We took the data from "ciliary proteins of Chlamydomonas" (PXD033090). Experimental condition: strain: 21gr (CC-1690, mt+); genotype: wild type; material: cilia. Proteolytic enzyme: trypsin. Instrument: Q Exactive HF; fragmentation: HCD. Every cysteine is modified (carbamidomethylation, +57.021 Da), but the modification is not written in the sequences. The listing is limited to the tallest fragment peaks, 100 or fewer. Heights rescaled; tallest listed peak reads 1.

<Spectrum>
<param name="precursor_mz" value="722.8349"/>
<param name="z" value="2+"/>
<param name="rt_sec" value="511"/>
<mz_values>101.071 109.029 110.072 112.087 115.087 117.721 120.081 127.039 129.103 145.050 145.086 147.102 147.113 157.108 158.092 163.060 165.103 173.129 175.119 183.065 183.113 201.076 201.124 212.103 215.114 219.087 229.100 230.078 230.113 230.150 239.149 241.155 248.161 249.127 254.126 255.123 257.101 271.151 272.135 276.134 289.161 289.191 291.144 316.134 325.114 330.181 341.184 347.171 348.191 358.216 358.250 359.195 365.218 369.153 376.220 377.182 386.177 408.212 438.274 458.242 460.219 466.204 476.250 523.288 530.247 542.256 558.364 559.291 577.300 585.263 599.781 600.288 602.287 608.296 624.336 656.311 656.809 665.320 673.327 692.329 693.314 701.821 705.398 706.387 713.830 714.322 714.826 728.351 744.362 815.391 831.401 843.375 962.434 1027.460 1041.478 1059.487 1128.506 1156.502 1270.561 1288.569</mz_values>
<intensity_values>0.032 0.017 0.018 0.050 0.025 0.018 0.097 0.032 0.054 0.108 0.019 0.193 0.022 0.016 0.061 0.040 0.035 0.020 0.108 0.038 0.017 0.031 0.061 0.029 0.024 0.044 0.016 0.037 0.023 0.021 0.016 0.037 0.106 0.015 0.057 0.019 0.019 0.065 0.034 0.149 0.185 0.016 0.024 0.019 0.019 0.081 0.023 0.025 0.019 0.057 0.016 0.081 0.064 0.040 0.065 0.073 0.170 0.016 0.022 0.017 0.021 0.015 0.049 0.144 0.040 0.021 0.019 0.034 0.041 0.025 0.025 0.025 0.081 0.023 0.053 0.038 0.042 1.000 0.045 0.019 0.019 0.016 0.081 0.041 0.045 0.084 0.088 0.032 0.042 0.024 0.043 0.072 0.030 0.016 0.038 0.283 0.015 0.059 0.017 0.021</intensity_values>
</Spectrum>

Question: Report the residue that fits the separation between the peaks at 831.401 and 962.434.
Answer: Peak-to-peak difference 131.033; matches methionine (M), residue mass 131.040.

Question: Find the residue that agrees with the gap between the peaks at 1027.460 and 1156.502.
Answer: Delta = 129.042; match: glutamate (E) (residue mass 129.043).

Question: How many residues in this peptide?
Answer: The peptide is 14 residues long.

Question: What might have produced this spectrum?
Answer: DNRPMSAAPSEGGR
Match probability: 0.99

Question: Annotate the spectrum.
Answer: 112.09 -> imm. R-17; 157.11 -> y1-18; 158.09 -> y1-17; 175.12 -> y1; 212.10 -> int SAA-18; 215.11 -> y2-17; 229.10 -> int PM; 230.08 -> b2; 230.11 -> int SAA; 271.15 -> y3-18; 272.14 -> y3-17; 289.16 -> y3; 316.13 -> int PMS; 369.15 -> b3-17; 386.18 -> b3; 466.20 -> b4-17; 530.25 -> y11^2; 585.26 -> y6-17; 599.78 -> y12-17^2; 600.29 -> y12-17^2 13C; 602.29 -> y6; 608.30 -> y12^2; 656.81 -> y13-17^2; 665.32 -> y13^2; 673.33 -> y7; 713.83 -> precursor-18^2; 714.32 -> precursor-17^2; 714.83 -> precursor-17^2 13C; 744.36 -> y8; 831.40 -> y9; 843.38 -> b8; 962.43 -> y10; 1027.46 -> b10; 1041.48 -> y11-18; 1059.49 -> y11; 1128.51 -> a11; 1156.50 -> b11